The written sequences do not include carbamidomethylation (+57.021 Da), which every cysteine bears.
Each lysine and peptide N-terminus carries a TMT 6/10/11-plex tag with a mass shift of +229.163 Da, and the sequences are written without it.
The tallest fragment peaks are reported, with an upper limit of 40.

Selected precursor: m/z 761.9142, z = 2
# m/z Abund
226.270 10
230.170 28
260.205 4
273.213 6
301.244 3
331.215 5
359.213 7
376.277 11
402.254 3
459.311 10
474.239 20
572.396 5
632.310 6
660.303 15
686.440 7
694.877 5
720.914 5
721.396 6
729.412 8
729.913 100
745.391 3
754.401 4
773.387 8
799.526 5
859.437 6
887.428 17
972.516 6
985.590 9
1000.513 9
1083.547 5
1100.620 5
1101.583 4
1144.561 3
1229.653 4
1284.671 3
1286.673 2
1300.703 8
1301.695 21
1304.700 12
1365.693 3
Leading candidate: EDGELNLM[Oxidation]K
Conf.: high
Formula: C59[13C]8H113N13[15N]2O22S
Theoretical neutral mass: 1521.8114 Da
Precursor error: +1.6 ppm
Intensity explained: 72%
Cleavages seen: 7 of 8
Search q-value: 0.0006
Species: Homo sapiens
Order taken from the database: G3-E4
What each peak is: y1 +K (376.277), b1 +E (359.213), b2 +D (474.239), b4 +GE (660.303), b5 +L (773.387), b6 +N (887.428), b7 +L (1000.513), y2-CH4SO (459.311), y3-CH4SO (572.396), y4-CH4SO (686.440), y5-CH4SO (799.526), y7-CH4SO (985.590), y8-CH4SO (1100.620), b8-CH4SO (1083.547), a1 (331.215), a4 (632.310), a5 (745.391), a6 (859.437), a7 (972.516), precursor-CH4SO^2+ (729.913), cleaved tag (230.170)

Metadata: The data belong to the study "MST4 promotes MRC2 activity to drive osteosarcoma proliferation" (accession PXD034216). The sample originates from Homo sapiens. Experimental condition: strain: SaOS-2; material: osteosarcoma cells; tmt mix: MST4 overexpression and empty vector control, three replicates each. Proteolytic enzyme: trypsin. Instrument: Orbitrap Fusion (fragmentation by HCD).